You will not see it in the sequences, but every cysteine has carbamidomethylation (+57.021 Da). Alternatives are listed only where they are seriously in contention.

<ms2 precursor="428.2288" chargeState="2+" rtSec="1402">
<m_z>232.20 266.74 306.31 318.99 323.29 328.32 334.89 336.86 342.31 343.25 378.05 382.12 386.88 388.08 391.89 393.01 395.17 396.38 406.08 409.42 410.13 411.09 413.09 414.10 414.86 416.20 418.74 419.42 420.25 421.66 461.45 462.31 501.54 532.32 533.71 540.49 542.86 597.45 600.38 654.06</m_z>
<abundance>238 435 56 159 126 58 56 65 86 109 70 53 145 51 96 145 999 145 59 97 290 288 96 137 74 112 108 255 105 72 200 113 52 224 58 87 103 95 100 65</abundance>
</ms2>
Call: (-17.03)-QVLHYGR (confidence 0.95)
Mods: cyclisation to pyroglutamate on the N-terminus
Chemical formula: C39H58N12O10
Calculated monoisotopic mass: 854.4399 Da
Bond coverage: 4 of 6
From protein: Mitochondrial processing peptidase, beta subunit, putative (Tb05.28F8.230, Q57W51)
Location: 425-431
Residues the ladder does not order: Q1-V2, G6-R7
Assignments: {"395.17": "y_3", "266.74": "y_4²⁺", "419.42": "precursor-H2O²⁺", "232.20": "y_2", "532.32": "y_4", "461.45": "b_4", "323.29": "y_5²⁺", "306.31": "b_3-H2O"}

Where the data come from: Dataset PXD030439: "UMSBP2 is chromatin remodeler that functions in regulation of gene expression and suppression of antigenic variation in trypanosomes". The sample comes from Trypanosoma brucei. The sample: material: cell lysate; treatment: affinity pull-down with TbUMSBP2 bait; extract: high-salt eluate, SDS-PAGE gel band, tryptic digest. The sample was digested using trypsin. Acquisition details: instrument LTQ Orbitrap, fragmentation CID. Fragment tolerance: 0.5 m/z.